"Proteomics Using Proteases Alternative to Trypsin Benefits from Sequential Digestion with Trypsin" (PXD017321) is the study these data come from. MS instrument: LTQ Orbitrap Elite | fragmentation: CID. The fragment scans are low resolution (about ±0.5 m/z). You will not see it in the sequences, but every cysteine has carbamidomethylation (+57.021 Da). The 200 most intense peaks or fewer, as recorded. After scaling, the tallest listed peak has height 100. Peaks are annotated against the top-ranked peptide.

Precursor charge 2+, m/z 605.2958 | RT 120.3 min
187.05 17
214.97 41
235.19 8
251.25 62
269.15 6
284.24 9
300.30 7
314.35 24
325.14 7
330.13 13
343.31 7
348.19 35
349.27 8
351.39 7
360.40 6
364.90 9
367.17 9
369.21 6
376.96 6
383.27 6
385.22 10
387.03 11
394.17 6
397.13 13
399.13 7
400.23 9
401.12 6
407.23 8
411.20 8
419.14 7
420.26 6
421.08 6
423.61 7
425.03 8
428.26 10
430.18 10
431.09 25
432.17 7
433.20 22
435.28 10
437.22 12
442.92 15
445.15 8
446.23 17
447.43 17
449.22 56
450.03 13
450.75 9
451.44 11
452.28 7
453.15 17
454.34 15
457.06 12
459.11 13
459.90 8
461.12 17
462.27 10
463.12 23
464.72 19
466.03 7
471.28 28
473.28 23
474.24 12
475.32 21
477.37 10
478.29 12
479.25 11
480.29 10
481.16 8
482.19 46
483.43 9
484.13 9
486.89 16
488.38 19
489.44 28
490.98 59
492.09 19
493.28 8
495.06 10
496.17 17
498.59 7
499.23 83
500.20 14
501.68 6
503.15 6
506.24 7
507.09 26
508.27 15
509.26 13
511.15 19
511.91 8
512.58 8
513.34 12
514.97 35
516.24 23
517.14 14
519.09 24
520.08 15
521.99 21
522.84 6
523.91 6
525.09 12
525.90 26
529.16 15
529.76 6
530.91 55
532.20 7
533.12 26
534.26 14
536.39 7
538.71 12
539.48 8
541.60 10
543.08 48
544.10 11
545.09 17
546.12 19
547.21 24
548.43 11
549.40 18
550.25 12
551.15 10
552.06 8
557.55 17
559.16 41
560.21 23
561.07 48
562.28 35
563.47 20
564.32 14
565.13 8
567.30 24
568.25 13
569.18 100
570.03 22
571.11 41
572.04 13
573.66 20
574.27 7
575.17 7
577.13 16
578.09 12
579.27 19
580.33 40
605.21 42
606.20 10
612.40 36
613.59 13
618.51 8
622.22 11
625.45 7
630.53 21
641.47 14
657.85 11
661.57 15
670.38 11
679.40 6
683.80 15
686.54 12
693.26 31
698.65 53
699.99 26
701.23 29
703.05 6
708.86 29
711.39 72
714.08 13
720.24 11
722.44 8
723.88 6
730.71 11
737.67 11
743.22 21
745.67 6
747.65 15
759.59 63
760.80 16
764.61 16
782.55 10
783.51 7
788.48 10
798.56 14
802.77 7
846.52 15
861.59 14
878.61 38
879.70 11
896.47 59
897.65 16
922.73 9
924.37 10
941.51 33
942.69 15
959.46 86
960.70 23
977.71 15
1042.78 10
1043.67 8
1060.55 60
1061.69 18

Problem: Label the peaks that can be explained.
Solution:
b2	214.97
y2	251.25
b3	314.35
a4	400.23
b4-NH3	411.20
b4	428.26
b5	499.23
b5 isotope	500.20
b6	612.40
b6 isotope	613.59
y6	711.39
b7	759.59
y7	782.55
b8	846.52
y8	896.47
y8 isotope	897.65
b9-H2O	941.51
b9-H2O isotope	942.69
b9	959.46
b10	1060.55
b10 isotope	1061.69

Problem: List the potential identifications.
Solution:
* DVVNAIM(ox)SLTM, probability 99%

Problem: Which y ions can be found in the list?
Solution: y2, y6, y7 and y8.

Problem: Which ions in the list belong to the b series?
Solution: b2, b3, b4, b5, b6, b7, b8, b9 and b10.

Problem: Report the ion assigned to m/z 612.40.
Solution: Assignment for m/z 612.40: b6, i.e. the first 6 residues (DVVNAI), charge 1+.

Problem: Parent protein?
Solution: Nascent polypeptide-associated complex subunit alpha (egd2, P87147), residues 163 to 173.